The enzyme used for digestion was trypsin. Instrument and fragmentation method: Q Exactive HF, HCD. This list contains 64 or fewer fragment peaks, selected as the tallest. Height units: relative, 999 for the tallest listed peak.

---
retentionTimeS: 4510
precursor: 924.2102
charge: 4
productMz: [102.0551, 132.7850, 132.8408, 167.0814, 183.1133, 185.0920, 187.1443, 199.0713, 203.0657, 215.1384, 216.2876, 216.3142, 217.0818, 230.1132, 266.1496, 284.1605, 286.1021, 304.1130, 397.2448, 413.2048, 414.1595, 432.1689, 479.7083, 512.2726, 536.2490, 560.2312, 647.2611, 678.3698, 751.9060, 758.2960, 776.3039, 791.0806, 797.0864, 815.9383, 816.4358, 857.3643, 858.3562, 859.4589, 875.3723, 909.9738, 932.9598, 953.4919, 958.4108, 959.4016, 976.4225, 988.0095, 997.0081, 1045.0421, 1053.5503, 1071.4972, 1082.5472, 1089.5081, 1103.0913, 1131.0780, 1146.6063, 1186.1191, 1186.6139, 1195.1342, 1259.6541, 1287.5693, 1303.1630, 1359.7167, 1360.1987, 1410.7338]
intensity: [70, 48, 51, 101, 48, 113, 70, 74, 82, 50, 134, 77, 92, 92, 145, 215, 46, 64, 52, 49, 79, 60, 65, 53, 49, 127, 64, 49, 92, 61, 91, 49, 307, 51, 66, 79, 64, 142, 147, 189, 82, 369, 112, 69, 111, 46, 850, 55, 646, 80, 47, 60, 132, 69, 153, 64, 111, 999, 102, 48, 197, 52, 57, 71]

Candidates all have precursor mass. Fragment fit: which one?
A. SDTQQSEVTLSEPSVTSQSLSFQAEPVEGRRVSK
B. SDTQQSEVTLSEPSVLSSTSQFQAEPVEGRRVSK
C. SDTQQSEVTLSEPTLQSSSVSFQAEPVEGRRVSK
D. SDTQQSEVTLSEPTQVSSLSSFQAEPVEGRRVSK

Answer: B

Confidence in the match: confident, 99%
Fragment assignments: y12 2+ 678.3698, y13 2+ 751.9060, y14 2+ 815.9383, y15 2+ 859.4589, y16 2+ 909.9738, y17 2+ 953.4919, y18 2+ 997.0081, y19 2+ 1053.5503, y20 2+ 1103.0913, y21 2+ 1146.6063, y22 2+ 1195.1342, y22 3+ 797.0864, y23 2+ 1259.6541, y24 2+ 1303.1630, y25 2+ 1359.7167, b2 203.0657, b3 304.1130, b4 432.1689, b5 560.2312, b6 647.2611, b7 776.3039, b8 875.3723, b9 976.4225, b10 1089.5081, y18-H2O 2+ 988.0095, y19-NH3 2+ 1045.0421, y22-H2O 2+ 1186.1191, y22-NH3 2+ 1186.6139, b3-H2O 286.1021, b4-H2O 414.1595, b7-H2O 758.2960, b8-H2O 857.3643, b8-NH3 858.3562, b9-H2O 958.4108, b9-NH3 959.4016, b10-H2O 1071.4972, b12-H2O 1287.5693, internal PS-H2O 167.0814, internal PS 185.0920, internal TL-CO 187.1443, internal DT-H2O 199.0713, internal TL 215.1384, internal DT 217.0818, internal TQ 230.1132, internal PSV-H2O 266.1496, internal PSV 284.1605, internal PSVL 397.2448, internal EPSV 413.2048, immonium E 102.0551, y14 2+ isotope 816.4358